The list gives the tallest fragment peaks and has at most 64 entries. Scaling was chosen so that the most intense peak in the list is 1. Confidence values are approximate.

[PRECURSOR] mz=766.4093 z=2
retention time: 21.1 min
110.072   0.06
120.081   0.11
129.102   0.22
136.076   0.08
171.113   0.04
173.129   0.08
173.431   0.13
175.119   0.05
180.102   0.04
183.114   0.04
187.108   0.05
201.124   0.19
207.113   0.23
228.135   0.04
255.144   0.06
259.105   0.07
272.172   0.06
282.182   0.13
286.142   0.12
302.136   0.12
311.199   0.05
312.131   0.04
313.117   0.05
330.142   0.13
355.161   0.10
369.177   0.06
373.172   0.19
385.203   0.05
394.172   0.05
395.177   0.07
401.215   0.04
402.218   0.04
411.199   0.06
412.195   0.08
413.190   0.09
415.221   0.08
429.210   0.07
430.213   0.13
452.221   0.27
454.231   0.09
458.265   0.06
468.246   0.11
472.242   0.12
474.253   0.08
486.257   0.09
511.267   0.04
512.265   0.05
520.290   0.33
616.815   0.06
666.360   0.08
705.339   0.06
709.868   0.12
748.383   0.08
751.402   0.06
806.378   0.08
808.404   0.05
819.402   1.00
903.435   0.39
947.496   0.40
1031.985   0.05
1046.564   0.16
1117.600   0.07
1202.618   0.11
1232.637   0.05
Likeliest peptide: ISVDAVKPSDTFPR
Estimated probability: 0.99
Competing matches: none found
Calculated mass: 1530.8042 Da
Error: -0.1 ppm
Intensity explained: 53%
Bonds covered: 10 of 13
Precursor neutral mass: 1530.804 Da
Stretches of unproven order: P8-D10, T11-F12
Interpreted peaks: 120.081 [immonium F] | 171.113 [int(AV)] | 173.129 [a2] | 175.119 [y1] | 183.114 [b2-H2O] | 187.108 [int(SV)] | 201.124 [b2] | 255.144 [y2-NH3] | 272.172 [y2] | 282.182 [b3-H2O] | 286.142 [int(VDA)] | 302.136 [int(SVD)] | 373.172 [int(SVDA)] | 402.218 [y3-NH3] | 415.221 [b4] | 458.265 [a5] | 468.246 [b5-H2O] | 474.253 [y8++] | 486.257 [b5] | 520.290 [y4] | 616.815 [y11++] | 709.868 [y13++] | 819.402 [y7] | 947.496 [y8] | 1046.564 [y9] | 1117.600 [y10] | 1232.637 [y11]

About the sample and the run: This one is from Arabidopsis thaliana. Sample conditions: strain: T87 cell line; material: cultured cells; genotype: stably expressing 3xFLAG-10xHis-NRPE1 and GFP; extract: anti-FLAG affinity purified Pol V complex; medium: JPL3 medium. The protease used was trypsin. These are HCD spectra acquired on Q Exactive.